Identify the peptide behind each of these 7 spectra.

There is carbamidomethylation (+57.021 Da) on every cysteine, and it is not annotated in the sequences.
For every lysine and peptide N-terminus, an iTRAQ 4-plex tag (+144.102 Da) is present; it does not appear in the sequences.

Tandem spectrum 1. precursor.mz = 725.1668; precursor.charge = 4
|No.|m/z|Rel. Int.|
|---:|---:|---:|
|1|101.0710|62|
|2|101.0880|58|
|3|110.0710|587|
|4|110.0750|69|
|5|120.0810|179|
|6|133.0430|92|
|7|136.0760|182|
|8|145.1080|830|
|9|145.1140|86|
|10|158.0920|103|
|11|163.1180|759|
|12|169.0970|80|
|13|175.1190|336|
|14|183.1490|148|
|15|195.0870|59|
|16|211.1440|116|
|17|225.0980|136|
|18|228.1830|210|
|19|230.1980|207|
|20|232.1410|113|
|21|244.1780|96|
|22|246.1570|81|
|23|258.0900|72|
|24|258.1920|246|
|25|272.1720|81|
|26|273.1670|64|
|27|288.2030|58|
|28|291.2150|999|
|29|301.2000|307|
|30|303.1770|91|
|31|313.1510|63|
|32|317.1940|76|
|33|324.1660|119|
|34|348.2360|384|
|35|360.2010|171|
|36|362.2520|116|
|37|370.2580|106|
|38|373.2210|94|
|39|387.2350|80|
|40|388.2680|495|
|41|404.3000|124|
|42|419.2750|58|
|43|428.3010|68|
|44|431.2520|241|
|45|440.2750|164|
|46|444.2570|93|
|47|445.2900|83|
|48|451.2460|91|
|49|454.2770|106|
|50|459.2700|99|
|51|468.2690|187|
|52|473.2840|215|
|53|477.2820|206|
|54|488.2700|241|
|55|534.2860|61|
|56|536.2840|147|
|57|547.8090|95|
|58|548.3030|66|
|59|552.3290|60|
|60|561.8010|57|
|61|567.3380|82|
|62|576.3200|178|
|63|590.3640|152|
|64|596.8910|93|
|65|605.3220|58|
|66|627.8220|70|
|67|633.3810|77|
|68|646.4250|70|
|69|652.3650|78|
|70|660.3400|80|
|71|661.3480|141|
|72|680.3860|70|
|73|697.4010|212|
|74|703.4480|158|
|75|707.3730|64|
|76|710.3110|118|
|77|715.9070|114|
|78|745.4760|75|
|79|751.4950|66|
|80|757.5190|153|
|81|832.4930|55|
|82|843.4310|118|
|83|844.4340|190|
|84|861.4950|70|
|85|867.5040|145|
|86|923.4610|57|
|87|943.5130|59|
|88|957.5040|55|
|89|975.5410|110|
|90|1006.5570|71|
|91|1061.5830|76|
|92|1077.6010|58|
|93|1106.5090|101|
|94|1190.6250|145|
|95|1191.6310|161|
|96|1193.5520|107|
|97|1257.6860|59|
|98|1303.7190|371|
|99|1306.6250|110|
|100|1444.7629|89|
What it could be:
  SKELDNFCNPIVYKPKPK | very high, 99%
Calculated monoisotopic mass: 2896.6454 Da | Bonds covered: 11 of 17
Interpreted peaks:
  291.2150 y1
  145.1080 cleaved tag
  388.2680 y2
  431.2520 b5^2+
  488.2700 b6^2+
  844.4340 b12-18^2+
  136.0760 immonium Y
  120.0810 immonium F
  757.5190 y4
  232.1410 b1
  975.5410 b6
  370.2580 y2-18
  596.8910 y6^2+
  133.0430 immonium C(cam)
  633.3810 b3
  317.1940 b3^2+
  745.4760 internal-PIVYK
  861.4950 b5
  646.4250 y7^2+
  751.4950 y9^2+
  561.8010 b7^2+

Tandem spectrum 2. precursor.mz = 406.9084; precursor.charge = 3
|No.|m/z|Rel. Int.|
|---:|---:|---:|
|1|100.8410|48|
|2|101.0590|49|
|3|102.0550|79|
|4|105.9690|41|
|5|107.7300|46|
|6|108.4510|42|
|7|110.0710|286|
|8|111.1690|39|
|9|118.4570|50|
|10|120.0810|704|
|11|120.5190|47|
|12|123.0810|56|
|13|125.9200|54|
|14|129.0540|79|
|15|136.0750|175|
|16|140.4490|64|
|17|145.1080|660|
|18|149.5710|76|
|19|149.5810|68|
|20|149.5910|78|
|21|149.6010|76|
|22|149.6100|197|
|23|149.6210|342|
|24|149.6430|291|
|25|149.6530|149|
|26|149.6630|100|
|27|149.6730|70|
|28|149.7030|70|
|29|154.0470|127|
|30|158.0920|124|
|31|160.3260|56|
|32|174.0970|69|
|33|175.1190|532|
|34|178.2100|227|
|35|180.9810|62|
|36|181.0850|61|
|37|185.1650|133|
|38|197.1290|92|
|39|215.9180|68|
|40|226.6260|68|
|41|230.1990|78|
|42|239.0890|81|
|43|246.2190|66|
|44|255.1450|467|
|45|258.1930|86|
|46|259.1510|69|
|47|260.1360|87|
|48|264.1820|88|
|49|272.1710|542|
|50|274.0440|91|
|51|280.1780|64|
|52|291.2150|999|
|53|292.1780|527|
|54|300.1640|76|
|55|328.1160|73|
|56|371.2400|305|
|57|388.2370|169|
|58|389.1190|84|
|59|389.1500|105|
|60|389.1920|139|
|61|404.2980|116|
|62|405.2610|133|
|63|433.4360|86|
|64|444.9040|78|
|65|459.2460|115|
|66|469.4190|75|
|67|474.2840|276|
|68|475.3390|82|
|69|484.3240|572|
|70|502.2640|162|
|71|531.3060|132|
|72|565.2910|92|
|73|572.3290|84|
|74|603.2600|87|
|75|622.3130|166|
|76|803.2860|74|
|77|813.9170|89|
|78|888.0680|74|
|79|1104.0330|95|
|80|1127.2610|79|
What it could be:
  FLCGLLVPR | very high, 99%
Calculated monoisotopic mass: 1217.7076 Da | Bonds covered: 8 of 8
Interpreted peaks:
  120.0810 immonium F
  145.1080 cleaved tag
  484.3240 y4
  272.1710 y2
  175.1190 y1
  292.1780 b1
  255.1450 y2-17
  371.2400 y3
  622.3130 b4
  405.2610 b2
  158.0920 y1-17
  565.2910 b3
  264.1820 a1

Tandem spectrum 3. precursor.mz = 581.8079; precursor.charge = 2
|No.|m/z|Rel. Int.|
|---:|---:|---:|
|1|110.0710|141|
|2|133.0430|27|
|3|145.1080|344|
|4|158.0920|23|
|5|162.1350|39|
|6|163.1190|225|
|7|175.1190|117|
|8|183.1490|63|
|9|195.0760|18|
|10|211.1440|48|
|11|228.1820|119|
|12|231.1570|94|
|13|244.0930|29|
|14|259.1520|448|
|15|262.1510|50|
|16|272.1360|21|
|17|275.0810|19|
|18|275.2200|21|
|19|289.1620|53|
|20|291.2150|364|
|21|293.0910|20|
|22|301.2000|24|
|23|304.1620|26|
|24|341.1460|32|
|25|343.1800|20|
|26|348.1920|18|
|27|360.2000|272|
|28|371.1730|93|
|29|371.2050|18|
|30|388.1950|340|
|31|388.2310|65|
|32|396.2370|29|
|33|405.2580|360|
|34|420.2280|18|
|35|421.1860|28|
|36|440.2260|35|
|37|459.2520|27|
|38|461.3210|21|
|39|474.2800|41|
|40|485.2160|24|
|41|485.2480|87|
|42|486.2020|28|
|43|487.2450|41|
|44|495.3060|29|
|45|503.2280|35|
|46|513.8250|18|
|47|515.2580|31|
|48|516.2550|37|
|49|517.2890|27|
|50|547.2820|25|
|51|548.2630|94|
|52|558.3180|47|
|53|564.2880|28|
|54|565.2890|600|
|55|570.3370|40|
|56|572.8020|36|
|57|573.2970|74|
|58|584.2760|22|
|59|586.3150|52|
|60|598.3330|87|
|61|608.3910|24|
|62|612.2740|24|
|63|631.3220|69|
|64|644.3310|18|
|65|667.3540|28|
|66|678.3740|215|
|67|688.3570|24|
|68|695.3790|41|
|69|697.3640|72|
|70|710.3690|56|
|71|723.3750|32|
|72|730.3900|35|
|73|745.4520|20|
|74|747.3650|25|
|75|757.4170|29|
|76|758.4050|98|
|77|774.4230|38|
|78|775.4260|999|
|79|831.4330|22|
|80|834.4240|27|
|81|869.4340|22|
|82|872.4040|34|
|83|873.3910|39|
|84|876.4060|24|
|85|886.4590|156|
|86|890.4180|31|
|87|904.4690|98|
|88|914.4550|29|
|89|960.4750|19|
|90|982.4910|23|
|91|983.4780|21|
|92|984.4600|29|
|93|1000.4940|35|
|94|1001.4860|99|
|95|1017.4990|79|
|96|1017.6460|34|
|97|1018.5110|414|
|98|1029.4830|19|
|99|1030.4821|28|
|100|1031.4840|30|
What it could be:
  NEPLCNK | very high, 99%
Calculated monoisotopic mass: 1161.6056 Da | Bonds covered: 6 of 6
Interpreted peaks:
  775.4260 y5
  565.2890 y3
  259.1520 b1
  291.2150 y1
  405.2580 y2
  145.1080 cleaved tag
  388.1950 b2
  360.2000 a2
  678.3740 y4
  886.4590 y6-18
  904.4690 y6
  758.4050 y5-17
  231.1570 a1
  548.2630 y3-17
  371.1730 b2-17
  485.2480 b3
  598.3330 b4
  573.2970 parent-17^2+
  388.2310 y2-17
  183.1490 internal-PL-28
  211.1440 internal-PL
  570.3370 a4
  572.8020 parent-18^2+
  872.4040 b6
  133.0430 immonium C(cam)
  547.2820 y3-18
  485.2160 internal-PLCN
  275.0810 internal-CN

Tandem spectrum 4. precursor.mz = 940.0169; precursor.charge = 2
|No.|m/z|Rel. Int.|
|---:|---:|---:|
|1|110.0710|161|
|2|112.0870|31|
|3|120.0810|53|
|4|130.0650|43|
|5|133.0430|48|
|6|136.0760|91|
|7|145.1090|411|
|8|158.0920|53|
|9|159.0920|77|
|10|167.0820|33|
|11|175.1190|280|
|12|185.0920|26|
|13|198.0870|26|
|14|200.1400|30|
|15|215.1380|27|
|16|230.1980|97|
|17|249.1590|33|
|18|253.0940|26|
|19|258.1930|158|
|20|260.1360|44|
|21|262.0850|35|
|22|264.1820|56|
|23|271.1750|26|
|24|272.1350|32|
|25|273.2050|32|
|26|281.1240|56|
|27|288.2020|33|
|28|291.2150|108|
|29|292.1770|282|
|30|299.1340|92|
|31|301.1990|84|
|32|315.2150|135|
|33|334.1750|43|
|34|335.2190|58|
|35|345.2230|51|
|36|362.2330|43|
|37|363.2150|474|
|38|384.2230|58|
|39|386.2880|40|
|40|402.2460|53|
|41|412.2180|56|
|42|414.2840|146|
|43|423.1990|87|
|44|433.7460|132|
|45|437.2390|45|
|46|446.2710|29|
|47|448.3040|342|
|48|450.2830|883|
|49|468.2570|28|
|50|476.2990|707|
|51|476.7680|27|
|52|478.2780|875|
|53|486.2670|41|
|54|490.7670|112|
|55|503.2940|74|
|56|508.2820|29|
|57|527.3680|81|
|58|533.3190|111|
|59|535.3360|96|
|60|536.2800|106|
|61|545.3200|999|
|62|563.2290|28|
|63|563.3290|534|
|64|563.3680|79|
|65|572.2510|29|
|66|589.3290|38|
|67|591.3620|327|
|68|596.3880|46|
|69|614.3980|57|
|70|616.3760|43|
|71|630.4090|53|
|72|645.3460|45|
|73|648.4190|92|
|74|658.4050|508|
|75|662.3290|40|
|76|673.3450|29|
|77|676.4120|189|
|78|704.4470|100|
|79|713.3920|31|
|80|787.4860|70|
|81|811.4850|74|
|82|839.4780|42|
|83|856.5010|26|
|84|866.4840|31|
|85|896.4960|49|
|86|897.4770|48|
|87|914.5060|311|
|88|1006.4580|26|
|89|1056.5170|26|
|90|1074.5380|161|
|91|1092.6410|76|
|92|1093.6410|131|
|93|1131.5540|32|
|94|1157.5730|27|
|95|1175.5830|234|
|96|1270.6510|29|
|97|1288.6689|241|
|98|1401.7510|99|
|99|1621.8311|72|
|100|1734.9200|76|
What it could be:
  LGYILTCPSNLGTGLR | very high, 99%
Calculated monoisotopic mass: 1878.0155 Da | Bonds covered: 13 of 15
Interpreted peaks:
  450.2830 a3
  478.2780 b3
  145.1090 cleaved tag
  591.3620 b4
  914.5060 y9
  175.1190 y1
  1288.6689 y12
  1175.5830 y11
  1074.5380 y10
  258.1930 b1
  315.2150 b2
  704.4470 b5
  1401.7510 y13
  230.1980 a1
  299.1340 internal-PSN
  136.0760 immonium Y
  563.3680 a4
  503.2940 y5
  1621.8311 y15
  787.4860 b6-18
  281.1240 internal-PSN-18
  412.2180 internal-PSNL
  158.0920 y1-17
  345.2230 y3
  896.4960 y9-18
  897.4770 y9-17
  133.0430 immonium C(cam)
  616.3760 y6
  334.1750 internal-GYI
  486.2670 y5-17
  288.2020 y2
  112.0870 immonium R-17
  713.3920 y7-17
  1270.6510 y12-18
  446.2710 y4
  1157.5730 y11-18
  1056.5170 y10-18
  271.1750 y2-17

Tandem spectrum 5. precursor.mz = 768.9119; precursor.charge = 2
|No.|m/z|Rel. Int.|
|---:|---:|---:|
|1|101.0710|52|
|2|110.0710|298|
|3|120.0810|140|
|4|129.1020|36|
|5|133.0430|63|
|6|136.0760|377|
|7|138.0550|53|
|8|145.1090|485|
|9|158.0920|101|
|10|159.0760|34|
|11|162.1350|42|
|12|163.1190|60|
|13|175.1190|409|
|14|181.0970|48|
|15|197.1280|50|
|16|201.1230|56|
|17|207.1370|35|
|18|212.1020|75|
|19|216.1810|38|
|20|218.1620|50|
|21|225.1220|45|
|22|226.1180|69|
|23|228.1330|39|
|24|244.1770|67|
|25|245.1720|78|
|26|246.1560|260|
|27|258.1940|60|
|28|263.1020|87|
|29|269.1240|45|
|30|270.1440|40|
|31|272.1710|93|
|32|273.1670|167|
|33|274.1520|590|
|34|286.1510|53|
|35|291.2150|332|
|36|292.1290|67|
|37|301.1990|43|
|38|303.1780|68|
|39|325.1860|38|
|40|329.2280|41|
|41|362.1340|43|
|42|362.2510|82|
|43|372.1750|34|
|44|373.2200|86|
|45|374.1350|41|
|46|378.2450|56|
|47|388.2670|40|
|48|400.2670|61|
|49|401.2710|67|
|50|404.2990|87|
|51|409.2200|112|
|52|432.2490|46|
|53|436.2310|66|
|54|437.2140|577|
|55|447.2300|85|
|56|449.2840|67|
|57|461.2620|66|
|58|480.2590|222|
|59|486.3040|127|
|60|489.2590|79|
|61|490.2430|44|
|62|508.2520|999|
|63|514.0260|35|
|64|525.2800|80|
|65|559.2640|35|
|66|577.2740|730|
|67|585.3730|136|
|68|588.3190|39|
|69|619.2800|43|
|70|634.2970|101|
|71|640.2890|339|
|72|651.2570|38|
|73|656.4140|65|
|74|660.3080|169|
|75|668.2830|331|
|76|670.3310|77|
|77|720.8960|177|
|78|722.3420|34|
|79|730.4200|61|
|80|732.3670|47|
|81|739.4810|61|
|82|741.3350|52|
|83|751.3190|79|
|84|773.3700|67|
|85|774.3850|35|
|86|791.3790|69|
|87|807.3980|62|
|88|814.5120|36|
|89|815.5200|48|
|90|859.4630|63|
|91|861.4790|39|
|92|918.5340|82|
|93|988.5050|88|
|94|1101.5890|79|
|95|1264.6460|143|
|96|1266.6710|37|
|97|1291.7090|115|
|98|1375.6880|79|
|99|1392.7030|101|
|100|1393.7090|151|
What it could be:
  QYLEELQSVQR | very high, 99%
Calculated monoisotopic mass: 1535.8066 Da | Bonds covered: 7 of 10
Interpreted peaks:
  145.1090 cleaved tag
  175.1190 y1
  136.0760 immonium Y
  273.1670 b1
  1264.6460 y10
  158.0920 y1-17
  988.5050 y8
  1101.5890 y9
  245.1720 a1
  303.1780 y2
  436.2310 b2
  859.4630 y7
  807.3980 b5
  730.4200 y6
  286.1510 y2-17
  101.0710 immonium Q

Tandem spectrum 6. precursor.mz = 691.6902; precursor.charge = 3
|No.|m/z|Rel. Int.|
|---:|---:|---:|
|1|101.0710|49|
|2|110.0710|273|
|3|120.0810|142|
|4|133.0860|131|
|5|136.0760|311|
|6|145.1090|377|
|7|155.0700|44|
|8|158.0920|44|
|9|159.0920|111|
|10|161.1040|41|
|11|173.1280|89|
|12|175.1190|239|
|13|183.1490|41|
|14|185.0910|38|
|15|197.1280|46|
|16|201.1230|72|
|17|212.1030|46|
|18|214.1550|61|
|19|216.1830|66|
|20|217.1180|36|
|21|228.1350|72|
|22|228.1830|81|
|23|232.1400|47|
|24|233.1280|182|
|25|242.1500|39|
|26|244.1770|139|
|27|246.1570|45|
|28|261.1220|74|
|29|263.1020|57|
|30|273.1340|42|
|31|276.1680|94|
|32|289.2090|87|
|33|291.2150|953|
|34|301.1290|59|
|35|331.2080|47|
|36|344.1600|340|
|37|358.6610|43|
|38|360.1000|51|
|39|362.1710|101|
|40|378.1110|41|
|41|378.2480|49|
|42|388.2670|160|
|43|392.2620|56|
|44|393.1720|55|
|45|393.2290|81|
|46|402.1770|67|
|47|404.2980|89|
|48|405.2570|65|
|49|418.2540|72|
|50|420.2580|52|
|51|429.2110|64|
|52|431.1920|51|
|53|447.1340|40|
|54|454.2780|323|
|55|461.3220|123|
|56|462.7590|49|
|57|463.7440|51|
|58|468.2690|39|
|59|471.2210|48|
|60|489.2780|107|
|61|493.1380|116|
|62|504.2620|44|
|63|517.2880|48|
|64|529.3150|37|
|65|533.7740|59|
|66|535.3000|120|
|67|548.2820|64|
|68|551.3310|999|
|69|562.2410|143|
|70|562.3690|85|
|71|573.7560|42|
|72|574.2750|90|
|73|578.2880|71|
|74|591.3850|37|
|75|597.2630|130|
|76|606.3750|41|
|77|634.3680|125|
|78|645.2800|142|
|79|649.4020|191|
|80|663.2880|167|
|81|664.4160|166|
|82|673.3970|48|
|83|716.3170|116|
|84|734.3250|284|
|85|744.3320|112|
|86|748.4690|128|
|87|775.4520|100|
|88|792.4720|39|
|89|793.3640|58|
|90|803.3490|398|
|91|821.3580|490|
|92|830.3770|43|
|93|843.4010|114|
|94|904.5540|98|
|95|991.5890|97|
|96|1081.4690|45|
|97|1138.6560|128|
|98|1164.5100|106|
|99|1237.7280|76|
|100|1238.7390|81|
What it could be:
  ECQTASPYTVQLPYK | very high, 99%
Calculated monoisotopic mass: 2072.0492 Da | Bonds covered: 10 of 14
Interpreted peaks:
  551.3310 y3
  291.2150 y1
  821.3580 b6
  803.3490 b6-18
  145.1090 cleaved tag
  344.1600 internal-PYT-18
  454.2780 y2
  136.0760 immonium Y
  734.3250 b5
  233.1280 internal-PY-28
  663.2880 b4
  664.4160 y4
  562.2410 b3
  645.2800 b4-18
  716.3170 b5-18
  1164.5100 b9-18
  362.1710 internal-PYT
  775.4520 y5-17
  276.1680 y3^2+
  173.1280 internal-TV-28
  261.1220 internal-PY
  228.1350 internal-VQ
  201.1230 internal-TV
  214.1550 internal-QL-28
  793.3640 a6
  101.0710 immonium Q
  246.1570 a1
  1081.4690 b8
  242.1500 internal-QL
  792.4720 y5
  185.0910 internal-SP

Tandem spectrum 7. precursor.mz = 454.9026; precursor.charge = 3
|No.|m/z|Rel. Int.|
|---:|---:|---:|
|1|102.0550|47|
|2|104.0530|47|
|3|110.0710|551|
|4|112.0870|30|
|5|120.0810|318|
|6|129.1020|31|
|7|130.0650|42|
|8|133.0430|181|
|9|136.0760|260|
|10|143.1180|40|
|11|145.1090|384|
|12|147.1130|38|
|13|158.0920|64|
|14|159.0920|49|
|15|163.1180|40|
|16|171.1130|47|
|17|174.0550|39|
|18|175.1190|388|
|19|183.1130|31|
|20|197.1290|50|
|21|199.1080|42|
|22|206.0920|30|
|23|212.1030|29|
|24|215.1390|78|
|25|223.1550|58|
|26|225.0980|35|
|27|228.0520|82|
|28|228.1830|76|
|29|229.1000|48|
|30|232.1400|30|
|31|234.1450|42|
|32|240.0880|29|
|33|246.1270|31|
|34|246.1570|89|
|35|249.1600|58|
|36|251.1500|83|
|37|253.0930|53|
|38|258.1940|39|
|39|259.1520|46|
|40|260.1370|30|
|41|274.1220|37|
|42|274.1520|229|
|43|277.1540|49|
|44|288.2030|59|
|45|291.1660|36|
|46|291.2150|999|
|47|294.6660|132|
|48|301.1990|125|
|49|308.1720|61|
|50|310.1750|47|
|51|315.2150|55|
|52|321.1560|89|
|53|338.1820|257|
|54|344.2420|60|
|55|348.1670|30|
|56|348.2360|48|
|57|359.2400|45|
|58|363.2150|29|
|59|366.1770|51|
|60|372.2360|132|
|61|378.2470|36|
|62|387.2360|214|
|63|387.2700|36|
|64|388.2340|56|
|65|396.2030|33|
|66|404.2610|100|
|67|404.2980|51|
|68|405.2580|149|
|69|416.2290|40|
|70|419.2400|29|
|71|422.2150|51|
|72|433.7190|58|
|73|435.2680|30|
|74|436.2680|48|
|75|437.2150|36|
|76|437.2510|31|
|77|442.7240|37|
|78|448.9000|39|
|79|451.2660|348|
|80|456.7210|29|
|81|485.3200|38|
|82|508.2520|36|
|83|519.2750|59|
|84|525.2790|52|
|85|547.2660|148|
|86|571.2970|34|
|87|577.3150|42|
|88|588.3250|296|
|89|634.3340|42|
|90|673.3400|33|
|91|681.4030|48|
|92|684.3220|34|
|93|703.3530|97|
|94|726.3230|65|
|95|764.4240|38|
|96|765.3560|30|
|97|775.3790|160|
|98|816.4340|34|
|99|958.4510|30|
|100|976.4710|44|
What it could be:
  EICLDHLYR | very high, 99%
Calculated monoisotopic mass: 1361.6884 Da | Bonds covered: 8 of 8
Interpreted peaks:
  110.0710 immonium H
  175.1190 y1
  145.1090 cleaved tag
  451.2660 y3
  588.3250 y4
  136.0760 immonium Y
  338.1820 y2
  274.1520 b1
  387.2360 b2
  133.0430 immonium C(cam)
  775.3790 b5
  547.2660 b3
  294.6660 y4^2+
  703.3530 y5
  246.1570 a1
  321.1560 y2-17
  251.1500 internal-HL
  158.0920 y1-17
  519.2750 a3
  249.1600 internal-LY-28
  223.1550 internal-HL-28
  253.0930 internal-DH
  366.1770 internal-LDH
  277.1540 internal-LY
  102.0550 immonium E
  359.2400 a2
  976.4710 y7
  448.9000 parent-18^3+
  274.1220 internal-IC
  225.0980 internal-DH-28
  816.4340 y6
  571.2970 y4-17
  246.1270 internal-IC-28
  958.4510 y7-18
  112.0870 immonium R-17
  456.7210 b6^2+

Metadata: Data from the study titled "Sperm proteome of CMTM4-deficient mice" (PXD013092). The sample material stems from Mus musculus. Conditions of this sample: material: sperm; itraq mix: Cmtm4 knockout and wild type. Proteins were cut into peptides with trypsin. Instrument: Q Exactive.